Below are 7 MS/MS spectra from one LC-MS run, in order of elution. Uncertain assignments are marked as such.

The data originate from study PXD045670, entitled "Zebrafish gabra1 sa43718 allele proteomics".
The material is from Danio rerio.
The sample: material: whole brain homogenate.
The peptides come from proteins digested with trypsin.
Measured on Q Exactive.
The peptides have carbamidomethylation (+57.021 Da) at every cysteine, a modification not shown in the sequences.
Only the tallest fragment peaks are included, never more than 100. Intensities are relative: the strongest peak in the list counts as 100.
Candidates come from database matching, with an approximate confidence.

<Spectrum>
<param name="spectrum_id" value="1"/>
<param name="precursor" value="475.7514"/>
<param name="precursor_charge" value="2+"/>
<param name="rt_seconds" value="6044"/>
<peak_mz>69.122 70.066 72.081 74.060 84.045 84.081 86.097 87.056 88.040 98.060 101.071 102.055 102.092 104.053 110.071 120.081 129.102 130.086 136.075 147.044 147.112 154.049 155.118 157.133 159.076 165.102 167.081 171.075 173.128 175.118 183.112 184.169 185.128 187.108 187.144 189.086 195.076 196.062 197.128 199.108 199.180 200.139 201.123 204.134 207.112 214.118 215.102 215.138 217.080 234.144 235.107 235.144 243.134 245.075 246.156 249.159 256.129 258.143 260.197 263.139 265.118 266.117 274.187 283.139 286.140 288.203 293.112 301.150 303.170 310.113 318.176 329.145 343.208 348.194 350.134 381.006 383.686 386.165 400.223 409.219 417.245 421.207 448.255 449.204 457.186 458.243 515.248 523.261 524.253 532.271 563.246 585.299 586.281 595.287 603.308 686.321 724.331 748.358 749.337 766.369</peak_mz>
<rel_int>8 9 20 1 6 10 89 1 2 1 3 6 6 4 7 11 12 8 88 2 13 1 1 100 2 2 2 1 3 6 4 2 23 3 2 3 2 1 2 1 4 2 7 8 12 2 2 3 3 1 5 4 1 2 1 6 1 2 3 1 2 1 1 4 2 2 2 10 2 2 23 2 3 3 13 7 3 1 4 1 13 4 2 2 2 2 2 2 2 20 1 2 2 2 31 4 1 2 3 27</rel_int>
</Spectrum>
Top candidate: SFIPSANSK (confidence 70%)
Peaks accounted for: imm(P) at 70.066, imm(K-NH3) at 84.081, imm(L/I) at 86.097, imm(N) at 87.056, imm(F) at 120.081, y(1)-H2O at 129.102, y(1)-NH3 at 130.086, y(1) at 147.112, a(2) at 207.112, y(2) at 234.144, b(2) at 235.107, int. PSA at 256.129, b(3) at 348.194, b(5) at 532.271, b(6)-H2O at 585.299, y(6)-NH3 at 586.281, b(6) at 603.308

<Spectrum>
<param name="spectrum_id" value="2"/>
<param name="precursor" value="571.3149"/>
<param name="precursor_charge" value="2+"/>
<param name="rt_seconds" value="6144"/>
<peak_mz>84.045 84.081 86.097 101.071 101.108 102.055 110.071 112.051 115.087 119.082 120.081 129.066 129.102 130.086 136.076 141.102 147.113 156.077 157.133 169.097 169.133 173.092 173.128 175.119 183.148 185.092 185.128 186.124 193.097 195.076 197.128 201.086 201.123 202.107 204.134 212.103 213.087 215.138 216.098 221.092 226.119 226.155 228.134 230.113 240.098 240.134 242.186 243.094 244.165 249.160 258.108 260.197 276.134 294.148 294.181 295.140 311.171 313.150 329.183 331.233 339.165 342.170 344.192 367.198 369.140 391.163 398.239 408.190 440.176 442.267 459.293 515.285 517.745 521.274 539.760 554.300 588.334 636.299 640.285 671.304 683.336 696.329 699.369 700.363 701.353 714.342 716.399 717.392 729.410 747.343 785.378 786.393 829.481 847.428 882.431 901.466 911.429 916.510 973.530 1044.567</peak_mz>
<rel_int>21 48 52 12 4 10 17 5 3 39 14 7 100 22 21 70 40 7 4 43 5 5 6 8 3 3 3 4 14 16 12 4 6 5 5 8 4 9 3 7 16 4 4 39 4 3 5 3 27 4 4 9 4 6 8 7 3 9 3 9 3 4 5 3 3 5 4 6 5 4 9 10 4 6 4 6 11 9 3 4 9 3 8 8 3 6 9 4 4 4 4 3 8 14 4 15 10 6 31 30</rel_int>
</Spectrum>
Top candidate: PAGSLQEQALK (confidence 99%)
Calculated monoisotopic mass: 1140.6139 Da; Taxon: Danio rerio
Peaks accounted for: imm(E-H2O) at 84.045, imm(K-NH3) at 84.081, imm(L/I) at 86.097, imm(Q) at 101.071, imm(K) at 101.108, imm(E) at 102.055, y(1)-H2O at 129.102, y(1)-NH3 at 130.086, a(2) at 141.102, y(1) at 147.113, b(2) at 169.097, int. AGS at 216.098, b(3) at 226.119, y(2)-H2O at 242.186, y(2) at 260.197, b(4)-H2O at 295.140, int. SLQ-H2O at 311.171, b(4) at 313.150, int. SLQ at 329.183, y(3) at 331.233, y(4)-NH3 at 442.267, y(4) at 459.293, y(5) at 588.334, b(7) at 683.336, y(6)-NH3 at 699.369, y(6) at 716.399, y(7) at 829.481, b(9) at 882.431, y(8) at 916.510, y(9) at 973.530, y(10) at 1044.567

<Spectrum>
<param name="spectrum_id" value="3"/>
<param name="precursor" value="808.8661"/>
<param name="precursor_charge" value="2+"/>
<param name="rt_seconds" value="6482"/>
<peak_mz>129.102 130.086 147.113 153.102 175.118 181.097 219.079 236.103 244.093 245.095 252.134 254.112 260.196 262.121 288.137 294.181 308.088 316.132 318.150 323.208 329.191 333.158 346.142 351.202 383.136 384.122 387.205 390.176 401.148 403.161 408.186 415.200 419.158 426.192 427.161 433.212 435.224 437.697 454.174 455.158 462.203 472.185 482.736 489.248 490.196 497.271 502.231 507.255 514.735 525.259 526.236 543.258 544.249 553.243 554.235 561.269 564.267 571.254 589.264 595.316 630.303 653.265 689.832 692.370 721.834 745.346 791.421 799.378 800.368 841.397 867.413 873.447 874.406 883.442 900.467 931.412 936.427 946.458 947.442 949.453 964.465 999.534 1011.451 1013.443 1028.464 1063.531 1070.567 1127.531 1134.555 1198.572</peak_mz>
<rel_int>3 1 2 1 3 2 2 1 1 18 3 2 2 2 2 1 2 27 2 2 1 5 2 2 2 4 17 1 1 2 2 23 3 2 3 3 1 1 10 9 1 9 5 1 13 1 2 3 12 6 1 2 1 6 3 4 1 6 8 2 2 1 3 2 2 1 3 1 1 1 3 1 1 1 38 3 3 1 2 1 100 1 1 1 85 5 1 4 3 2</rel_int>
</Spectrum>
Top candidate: SSPM(ox)AVPGPM(ox)GP(ox)MGPR (confidence 45%); else SSPM(ox)AVPGPM(ox)GPM(ox)GPR (confidence 20%)
Peaks accounted for for the first candidate: y(1) at 175.118, int. PGP at 252.134, b(3)-H2O at 254.112, int. PM(ox)A at 316.132, int. M(ox)AV at 318.150, y(3) at 329.191, int. VPGP at 351.202, b(4)-H2O at 401.148, int. SPM(ox)A at 403.161, int. PM(ox)AV at 415.200, b(4) at 419.158, y(8)²⁺ at 437.697, a(5) at 462.203, b(5)-H2O at 472.185, y(10)-CH4SO²⁺ at 482.736, b(5) at 490.196, y(10)²⁺ at 514.735, a(6) at 561.269, y(11)²⁺ at 564.267, b(6)-H2O at 571.254, b(6) at 589.264, y(6) at 630.303, y(14)-CH4SO²⁺ at 689.832, y(14)²⁺ at 721.834, y(9)-CH4SO at 867.413, y(9) at 931.412, y(10)-CH4SO at 964.465, y(10)-NH3 at 1011.451, y(10) at 1028.464, y(11)-CH4SO at 1063.531, y(11) at 1127.531, y(12) at 1198.572

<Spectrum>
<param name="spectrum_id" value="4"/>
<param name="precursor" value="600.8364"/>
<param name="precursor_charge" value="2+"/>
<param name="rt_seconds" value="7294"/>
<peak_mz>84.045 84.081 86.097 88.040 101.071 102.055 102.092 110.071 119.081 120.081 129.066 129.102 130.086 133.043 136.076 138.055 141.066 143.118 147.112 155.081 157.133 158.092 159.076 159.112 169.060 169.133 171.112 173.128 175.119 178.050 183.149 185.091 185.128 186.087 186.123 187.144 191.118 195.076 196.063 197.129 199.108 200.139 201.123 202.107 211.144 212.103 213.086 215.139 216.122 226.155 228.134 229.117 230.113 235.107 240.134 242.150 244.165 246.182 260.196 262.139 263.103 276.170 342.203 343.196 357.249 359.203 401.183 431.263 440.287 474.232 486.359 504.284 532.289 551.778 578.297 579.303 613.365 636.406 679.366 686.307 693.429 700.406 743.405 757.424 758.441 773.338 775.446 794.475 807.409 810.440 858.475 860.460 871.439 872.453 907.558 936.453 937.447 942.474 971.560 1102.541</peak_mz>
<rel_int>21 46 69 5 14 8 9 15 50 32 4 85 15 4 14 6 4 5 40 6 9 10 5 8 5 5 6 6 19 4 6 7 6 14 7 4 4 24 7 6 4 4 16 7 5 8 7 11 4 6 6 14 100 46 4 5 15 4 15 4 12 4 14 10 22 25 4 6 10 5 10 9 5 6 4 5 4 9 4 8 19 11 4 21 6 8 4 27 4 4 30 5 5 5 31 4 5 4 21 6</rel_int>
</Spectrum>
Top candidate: TQLTGPVM(ox)PIK (confidence 98%)
Calculated monoisotopic mass: 1199.6584 Da; Taxon: Danio rerio
Peaks accounted for: imm(Q-NH3) at 84.045, imm(K-NH3) at 84.081, imm(L/I) at 86.097, imm(Q) at 101.071, y(1)-H2O at 129.102, y(1)-NH3 at 130.086, y(1) at 147.112, b(2)-H2O at 212.103, b(2)-NH3 at 213.086, b(2) at 230.113, y(2) at 260.196, b(3) at 343.196, y(3) at 357.249, int. GPVM(ox) at 401.183, y(4)-CH4SO at 440.287, y(4) at 504.284, y(6)-CH4SO at 636.406, y(7)-CH4SO at 693.429, y(6) at 700.406, y(7) at 757.424, y(8)-CH4SO at 794.475, y(8) at 858.475, y(9)-CH4SO at 907.558, y(9) at 971.560

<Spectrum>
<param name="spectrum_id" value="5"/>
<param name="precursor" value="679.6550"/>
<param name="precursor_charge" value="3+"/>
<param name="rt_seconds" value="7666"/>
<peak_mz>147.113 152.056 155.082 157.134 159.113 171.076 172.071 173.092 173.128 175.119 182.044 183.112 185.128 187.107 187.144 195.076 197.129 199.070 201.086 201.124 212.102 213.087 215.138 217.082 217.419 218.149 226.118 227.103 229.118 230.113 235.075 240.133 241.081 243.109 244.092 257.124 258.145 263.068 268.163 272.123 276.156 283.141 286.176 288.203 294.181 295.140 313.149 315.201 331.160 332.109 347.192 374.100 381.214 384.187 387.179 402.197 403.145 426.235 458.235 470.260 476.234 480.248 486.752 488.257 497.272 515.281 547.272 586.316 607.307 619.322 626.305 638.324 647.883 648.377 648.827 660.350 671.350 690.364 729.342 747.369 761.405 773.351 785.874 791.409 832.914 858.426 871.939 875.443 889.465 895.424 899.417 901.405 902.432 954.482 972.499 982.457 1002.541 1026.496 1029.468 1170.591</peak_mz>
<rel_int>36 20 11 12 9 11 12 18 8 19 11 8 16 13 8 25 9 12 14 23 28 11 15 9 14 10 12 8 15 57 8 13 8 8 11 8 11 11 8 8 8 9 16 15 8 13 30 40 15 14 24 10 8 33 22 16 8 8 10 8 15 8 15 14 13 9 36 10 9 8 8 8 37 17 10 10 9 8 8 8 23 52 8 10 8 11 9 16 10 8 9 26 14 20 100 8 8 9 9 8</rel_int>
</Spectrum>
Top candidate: TQTAIASEDM(ox)PNTLAEAEK picked at isotope +1 (confidence 99%)
Calculated monoisotopic mass: 2034.9416 Da; Taxon: Danio rerio
Peaks accounted for: y(1) at 147.113, b(2)-H2O at 212.102, b(2)-NH3 at 213.087, b(2) at 230.113, y(2)-H2O at 258.145, int. TAI-H2O at 268.163, int. AEA at 272.123, y(2) at 276.156, int. TAI at 286.176, b(3)-H2O at 313.149, b(3) at 331.160, int. SED at 332.109, y(3) at 347.192, b(4)-H2O at 384.187, b(4) at 402.197, int. ASED at 403.145, int. PNTL at 426.235, y(4) at 476.234, y(9)²⁺ at 486.752, b(5)-H2O at 497.272, b(5) at 515.281, y(5) at 547.272, b(6) at 586.316, y(6) at 660.350, y(7) at 761.405, y(8)-NH3 at 858.426, y(8) at 875.443, b(9)-H2O at 899.417, y(9)-H2O at 954.482, y(9) at 972.499

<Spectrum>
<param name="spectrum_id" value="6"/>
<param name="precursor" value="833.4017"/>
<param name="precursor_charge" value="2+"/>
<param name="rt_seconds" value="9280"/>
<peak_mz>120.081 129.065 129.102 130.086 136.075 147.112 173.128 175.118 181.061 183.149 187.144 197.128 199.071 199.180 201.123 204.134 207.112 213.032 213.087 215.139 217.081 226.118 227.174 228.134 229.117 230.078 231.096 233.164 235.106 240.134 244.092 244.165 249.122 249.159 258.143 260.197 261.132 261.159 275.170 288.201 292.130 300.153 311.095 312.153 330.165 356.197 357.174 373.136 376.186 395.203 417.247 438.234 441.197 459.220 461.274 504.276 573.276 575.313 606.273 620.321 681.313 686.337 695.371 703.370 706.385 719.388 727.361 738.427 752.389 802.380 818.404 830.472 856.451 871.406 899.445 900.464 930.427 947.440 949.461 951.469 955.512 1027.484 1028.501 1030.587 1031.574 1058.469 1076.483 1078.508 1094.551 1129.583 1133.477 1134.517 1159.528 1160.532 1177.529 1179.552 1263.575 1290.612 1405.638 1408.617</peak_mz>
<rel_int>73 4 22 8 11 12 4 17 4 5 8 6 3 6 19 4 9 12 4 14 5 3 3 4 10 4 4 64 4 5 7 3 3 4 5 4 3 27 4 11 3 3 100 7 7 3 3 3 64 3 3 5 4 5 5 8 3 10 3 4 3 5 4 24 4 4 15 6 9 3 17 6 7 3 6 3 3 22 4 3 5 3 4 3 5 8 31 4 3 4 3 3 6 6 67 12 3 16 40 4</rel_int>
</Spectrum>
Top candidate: FIDITEEDQASELR (confidence 99%)
Calculated monoisotopic mass: 1664.7893 Da; Taxon: Danio rerio
Peaks accounted for: imm(F) at 120.081, y(1) at 175.118, int. IT-CO at 187.144, int. IT-H2O at 197.128, int. SE-H2O at 199.071, int. ID-CO at 201.123, int. TE-H2O at 213.087, int. IT at 215.139, int. SE at 217.081, int. ID at 229.117, int. TE at 231.096, a(2) at 233.164, int. DQ at 244.092, b(2) at 261.159, y(2) at 288.201, int. DIT-H2O at 312.153, int. DIT at 330.165, int. EDQ at 373.136, b(3) at 376.186, y(3) at 417.247, y(4) at 504.276, y(5) at 575.313, y(6) at 703.370, y(7) at 818.404, y(8) at 947.440, y(9)-H2O at 1058.469, y(9) at 1076.483, y(10)-H2O at 1159.528, y(10)-H2O 13C at 1160.532, y(10) at 1177.529, y(11) at 1290.612, y(12) at 1405.638

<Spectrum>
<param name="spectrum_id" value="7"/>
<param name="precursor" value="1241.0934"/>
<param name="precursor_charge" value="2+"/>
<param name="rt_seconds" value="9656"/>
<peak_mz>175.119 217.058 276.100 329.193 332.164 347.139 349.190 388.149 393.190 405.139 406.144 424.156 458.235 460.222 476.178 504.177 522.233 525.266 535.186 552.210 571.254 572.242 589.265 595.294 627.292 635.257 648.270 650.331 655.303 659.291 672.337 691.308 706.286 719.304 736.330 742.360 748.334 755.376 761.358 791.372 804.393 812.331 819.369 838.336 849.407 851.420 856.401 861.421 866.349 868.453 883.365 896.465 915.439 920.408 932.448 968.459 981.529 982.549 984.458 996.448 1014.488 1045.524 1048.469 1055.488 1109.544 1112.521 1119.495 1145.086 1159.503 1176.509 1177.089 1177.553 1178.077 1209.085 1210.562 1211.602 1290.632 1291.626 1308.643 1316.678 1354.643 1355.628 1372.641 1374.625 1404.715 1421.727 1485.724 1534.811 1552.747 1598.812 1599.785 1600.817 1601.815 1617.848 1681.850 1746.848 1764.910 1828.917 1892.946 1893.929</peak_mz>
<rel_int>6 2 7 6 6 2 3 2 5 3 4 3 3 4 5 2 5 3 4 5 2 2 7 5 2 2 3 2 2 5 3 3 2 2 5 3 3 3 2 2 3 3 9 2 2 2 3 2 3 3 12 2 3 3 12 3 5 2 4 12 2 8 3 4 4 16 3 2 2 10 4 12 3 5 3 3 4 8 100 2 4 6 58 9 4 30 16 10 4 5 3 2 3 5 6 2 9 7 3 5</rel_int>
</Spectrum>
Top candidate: LAM(diox)QEFMILPVGAQNFHEAM(ox)R (confidence 45%); else LAMQEFM(diox)ILPVGAQNFHEAM(ox)R (confidence 40%)
Taxon: Danio rerio
Peaks accounted for for the first candidate: y(1) at 175.119, y(3)-CH4SO at 329.193, y(3) at 393.190, y(4)-CH4SO at 458.235, y(4) at 522.233, y(5)-CH4SO at 595.294, y(5) at 659.291, y(6)-CH4SO at 742.360, y(7)-CH4SO at 856.401, b(7)-NH3 at 866.349, b(7) at 883.365, y(7) at 920.408, a(8) at 968.459, y(8)-CH4SO at 984.458, b(8) at 996.448, y(8) at 1048.469, b(9) at 1109.544, y(10)-CH4SO at 1112.521, y(9) at 1119.495, y(10)-NH3 at 1159.503, y(10) at 1176.509, parent-CH4SO²⁺ at 1209.085, y(12)-CH4SO at 1308.643, y(12)-H2O at 1354.643, y(12)-NH3 at 1355.628, y(12) at 1372.641, y(13)-CH4SO at 1421.727, y(13) at 1485.724, y(14)-CH4SO at 1534.811, y(14) at 1598.812